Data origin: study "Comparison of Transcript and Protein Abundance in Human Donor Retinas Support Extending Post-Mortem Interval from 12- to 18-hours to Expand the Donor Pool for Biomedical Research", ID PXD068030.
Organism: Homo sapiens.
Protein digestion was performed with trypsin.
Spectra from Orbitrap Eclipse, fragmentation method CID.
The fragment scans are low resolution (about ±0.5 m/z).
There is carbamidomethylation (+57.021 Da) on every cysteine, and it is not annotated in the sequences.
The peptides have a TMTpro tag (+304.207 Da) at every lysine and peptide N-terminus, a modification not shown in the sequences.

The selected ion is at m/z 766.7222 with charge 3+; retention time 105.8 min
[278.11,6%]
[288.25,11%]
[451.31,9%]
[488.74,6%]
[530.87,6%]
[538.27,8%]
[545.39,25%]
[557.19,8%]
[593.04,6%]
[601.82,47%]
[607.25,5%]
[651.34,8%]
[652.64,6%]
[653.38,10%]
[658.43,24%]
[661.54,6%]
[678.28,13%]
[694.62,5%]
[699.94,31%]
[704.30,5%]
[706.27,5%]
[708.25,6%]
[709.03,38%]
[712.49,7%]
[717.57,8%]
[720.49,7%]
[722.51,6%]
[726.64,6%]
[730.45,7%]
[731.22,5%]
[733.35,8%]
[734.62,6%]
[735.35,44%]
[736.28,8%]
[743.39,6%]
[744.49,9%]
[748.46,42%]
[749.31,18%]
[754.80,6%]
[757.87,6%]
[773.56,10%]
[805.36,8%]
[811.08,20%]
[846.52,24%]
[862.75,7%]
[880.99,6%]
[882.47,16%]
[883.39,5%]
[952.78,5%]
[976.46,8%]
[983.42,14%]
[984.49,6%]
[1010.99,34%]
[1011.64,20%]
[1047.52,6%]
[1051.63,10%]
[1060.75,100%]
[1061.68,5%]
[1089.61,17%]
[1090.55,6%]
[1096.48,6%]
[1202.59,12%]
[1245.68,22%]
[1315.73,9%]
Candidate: ELANDELILTFGADDVVC - 90%
Mods: only the fixed ones
Formula: C94[13C]7H161N21[15N]2O35S
Theoretical neutral mass: 2297.1422 Da
Mass error: +1.1 ppm
Matched intensity: 62%
Bonds covered: 10 of 17
From protein: Cellular retinoic acid-binding protein 1 (CRABP1, P29762)
Organism: Homo sapiens
Cleavage: one end was not made by the enzyme
Peak identities:
- 278.11: y2
- 607.25: y5
- 678.28: y6
- 735.35: y7
- 882.47: y8
- 983.42: y9
- 1096.48: y10
- 976.46: b6
- 1089.61: b7
- 545.39: b7 2+
- 1202.59: b8
- 601.82: b8 2+
- 1315.73: b9
- 658.43: b9 2+
- 709.03: b10 2+
- 811.08: b12 2+
- 846.52: b13 2+
- 1010.99: b16 2+
- 1060.75: b17 2+
- 699.94: b10-H2O 2+
- 773.56: b11-H2O 2+
- 1051.63: b17-H2O 2+
- 736.28: y7 13C
- 883.39: y8 13C
- 984.49: y9 13C
- 1090.55: b7 13C